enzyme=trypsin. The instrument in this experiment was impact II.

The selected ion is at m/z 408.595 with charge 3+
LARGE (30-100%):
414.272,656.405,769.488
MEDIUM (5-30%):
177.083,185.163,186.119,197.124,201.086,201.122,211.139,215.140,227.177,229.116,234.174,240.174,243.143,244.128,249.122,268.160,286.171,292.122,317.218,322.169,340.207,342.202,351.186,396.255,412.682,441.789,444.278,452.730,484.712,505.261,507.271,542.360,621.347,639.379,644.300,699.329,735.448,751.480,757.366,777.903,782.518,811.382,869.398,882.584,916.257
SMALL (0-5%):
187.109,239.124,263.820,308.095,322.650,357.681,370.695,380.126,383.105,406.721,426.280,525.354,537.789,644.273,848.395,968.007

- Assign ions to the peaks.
  y(3) at 317.218, y(4) at 414.272, y(5) at 542.360, y(6) at 656.405, y(7) at 769.488, y(8) at 882.584, y(8)(2+) at 441.789, b(3) at 342.202, y(6)-NH3 at 639.379, a(2) at 215.140, int(EV-CO) at 201.122, int(EV) at 229.116, int(NK) at 243.143

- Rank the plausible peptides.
  LEVILNKPGLK
Confidence: near certain

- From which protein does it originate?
  Aldo-keto reductase family 1 member D1 (Akr1d1, P31210), residues 175 to 185.

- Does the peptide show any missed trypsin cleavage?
  No.